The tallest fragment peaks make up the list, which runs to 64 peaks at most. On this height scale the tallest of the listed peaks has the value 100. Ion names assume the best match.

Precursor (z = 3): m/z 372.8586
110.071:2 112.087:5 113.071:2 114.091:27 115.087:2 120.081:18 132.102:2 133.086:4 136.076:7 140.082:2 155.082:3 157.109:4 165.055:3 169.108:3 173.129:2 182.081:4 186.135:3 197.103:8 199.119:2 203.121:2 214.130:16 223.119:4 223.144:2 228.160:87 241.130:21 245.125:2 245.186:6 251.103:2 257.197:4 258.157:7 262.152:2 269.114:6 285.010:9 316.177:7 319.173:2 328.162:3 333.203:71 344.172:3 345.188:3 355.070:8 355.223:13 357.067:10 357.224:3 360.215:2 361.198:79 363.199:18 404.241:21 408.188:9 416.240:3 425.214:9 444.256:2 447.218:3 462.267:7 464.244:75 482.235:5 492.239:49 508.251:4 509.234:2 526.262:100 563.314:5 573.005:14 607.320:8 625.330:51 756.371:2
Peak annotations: {"immonium R-NH3": 112.087, "immonium F": 120.081, "immonium Y": 136.076, "y1": 182.081, "a2": 186.135, "b2-NH3": 197.103, "b2": 214.130, "y2-H2O": 251.103, "internal-TR": 258.157, "y2": 269.114, "a3": 333.203, "b3-NH3": 344.172, "internal-TRS": 345.188, "internal-VTR": 357.224, "b3": 361.198, "y3-NH3": 408.188, "y3": 425.214, "internal-VTRS": 444.256, "a4": 464.244, "b4": 492.239, "y4-H2O": 508.251, "y4-NH3": 509.234, "y4": 526.262, "y5-H2O": 607.320, "y5": 625.330, "y6": 756.371}
ID: RGFMVTRSY
Match confidence: 99%
Modified residues: none
Chemical formula: C49H77N15O13S
Theoretical neutral mass: 1115.5546 Da
Bonds covered: 7 of 8
Protein: Serpin H1 (SERPINH1, P50454)
Protein positions: 222-230
Taxon: Homo sapiens
Measured neutral mass: 1115.554 Da
Order not fixed by the main ion series: R1-G2

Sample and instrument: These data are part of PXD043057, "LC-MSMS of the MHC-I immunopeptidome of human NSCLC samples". Sample species: Homo sapiens. The sample: material: lung tumor tissue; clinical group: non-small cell lung carcinoma; extract: MHC class I immunoprecipitation (W6/32), eluted peptides. The peptides were not produced by a protease digestion step. These spectra were measured on orbitrap.